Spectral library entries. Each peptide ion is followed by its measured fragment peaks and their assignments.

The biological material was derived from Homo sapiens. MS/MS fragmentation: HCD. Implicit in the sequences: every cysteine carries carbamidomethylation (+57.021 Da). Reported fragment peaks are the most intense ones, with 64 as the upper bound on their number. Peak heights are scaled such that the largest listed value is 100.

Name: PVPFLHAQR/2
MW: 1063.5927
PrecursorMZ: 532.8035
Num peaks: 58
110.071 6 imm. H
120.081 13 imm. F
129.102 17
129.111 1
130.086 3
136.076 13
147.112 4
169.133 53 a2+
175.119 8 y1+
183.149 3
187.107 3
197.128 16 b2+
199.180 2
201.123 10
216.098 1
217.133 19 internal PF-CO
226.154 2
235.016 1
240.134 1
245.128 21 internal PF
251.150 1 internal LH
256.140 5 y4++
258.145 2
303.176 4 y2+
312.683 6 y5++
327.129 2
358.213 6 internal PFL
358.251 1
374.213 13 y3+
386.217 10 y6++
387.185 1
425.736 1
426.231 4 y7-NH3++
428.260 3
434.742 100 y7++
484.274 3 y8++
494.245 1 y4-NH3+
495.267 2
511.273 31 y4+
545.293 1
566.308 1 internal PFLHA
597.343 1
599.385 3
602.322 4
624.357 29 y5+
634.269 1
648.285 3
662.390 3
694.364 3 internal PFLHAQ
747.357 4
771.425 16 y6+
777.408 1
834.452 5
851.452 3 y7-NH3+
865.398 1
868.477 87 y7+
869.653 1
878.483 1
Assignment confidence: almost certain

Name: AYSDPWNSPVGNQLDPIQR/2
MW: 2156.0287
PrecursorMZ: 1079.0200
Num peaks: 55
110.071 1
125.574 1
129.102 1
136.075 7 imm. Y
175.119 9 y1+
176.393 1
198.645 1
204.086 2
207.112 8 a2+
235.107 4 b2+
251.054 1
256.143 4 internal PW-CO
272.171 2
284.139 12 internal PW
303.176 7 y2+
322.140 2 b3+
355.421 2
383.387 2
398.180 15 internal PWN
419.154 2 b4-H2O+
437.166 2 b4+
442.934 2
485.215 8 internal PWNS
513.314 100 y4+
534.216 3 b5+
583.220 2
628.339 12 y5+
687.273 2
720.289 5 b6+
724.363 4
741.420 6 y6+
817.311 4 b7-NH3+
834.346 4 b7+
835.333 2
851.930 3 y15-H2O++
852.431 16 y15-NH3++
852.918 3
860.937 33 y15++
869.479 8 y7+
884.387 2
903.360 3 b8-H2O+
905.350 2
921.373 10 b8+
983.528 6 y8+
1021.798 2
1040.547 26 y9+
1070.505 10 p-NH3++
1139.591 3
1208.570 3
1218.667 2 y11-H2O+
1236.669 60 y11+
1323.701 26 y12+
1437.740 19 y13+
1703.871 3
1721.879 3
Assignment confidence: almost certain

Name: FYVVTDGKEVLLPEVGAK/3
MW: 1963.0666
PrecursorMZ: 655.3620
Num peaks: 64
136.076 60 imm. Y
147.113 13 y1+
159.092 7
171.149 10 internal VV-CO
173.129 5
186.124 9 internal GK
197.129 6
199.144 6 internal VV
199.181 7
201.123 8 y2-NH3+
210.026 7
215.139 7
227.103 9 internal PE
228.134 6 internal VGA
229.155 7
235.144 5 internal YV-CO
242.150 19
244.166 19
249.123 5
263.139 6 internal YV
275.172 20 y3+
283.144 99 a2+
300.671 10 y6++
311.139 56 b2+
326.171 7 internal PEV
374.240 24 y4+
391.236 5
410.207 16 b3+
454.230 6 internal PEVGA
531.239 5
582.325 5 y6-H2O+
600.336 100 y6+
620.374 7 y12++
630.310 11
642.376 6
677.882 5 y13++
678.372 5
701.367 13
713.420 33 y7+
728.409 18 y14++
729.384 12
732.900 7
743.393 9
777.941 23 y15++
797.384 8
814.452 6
826.504 30 y8+
827.480 40 y16++
842.463 9
856.478 8
868.425 11
909.006 6 y17++
925.578 20 y9+
941.533 5
955.444 29
1023.470 5
1039.510 13 b9+
1054.616 33 y10+
1068.542 8
1138.580 13 b10+
1151.535 6
1239.733 5 y12+
1251.670 7 b11+
1455.808 5 y14+
Assignment confidence: almost certain

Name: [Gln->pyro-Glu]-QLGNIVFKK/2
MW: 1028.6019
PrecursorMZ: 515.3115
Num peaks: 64
102.056 15
110.072 7
120.081 43 imm. F
127.051 15
129.103 100 y1-H2O+
130.087 32 y1-NH3+
132.102 11
134.994 44
136.076 29
147.113 62 y1+
155.082 9
172.072 36 internal GN
173.093 29
173.129 8
175.120 10
185.165 14 internal IV-CO
191.118 11
197.129 71 a2+
200.140 7
201.088 45
203.104 15
210.026 13
213.160 10 internal IV
215.139 14
225.124 39 b2+
231.098 32
240.135 15
243.135 22
257.199 9 y2-H2O+
275.209 46 y2+
276.171 35 internal FK
314.172 9
344.183 10
345.226 9
351.167 42
368.194 28 a4+
369.176 7
374.742 9 y6++
394.737 10 y7-NH3++
396.189 56 b4+
397.177 8
403.252 33 y7++
422.277 63 y3+
460.291 13
464.251 25
474.268 19
481.281 22 a5+
506.800 23 p-NH3++
509.273 93 b5+
521.346 82 y4+
531.325 7
573.377 18
587.352 39
608.342 11 b6+
634.430 38 y5+
686.458 21
716.397 34
731.445 9 y6-NH3+
734.248 7
788.461 18 y7-NH3+
799.541 17
805.497 22 y7+
829.481 40
901.510 7
Assignment confidence: almost certain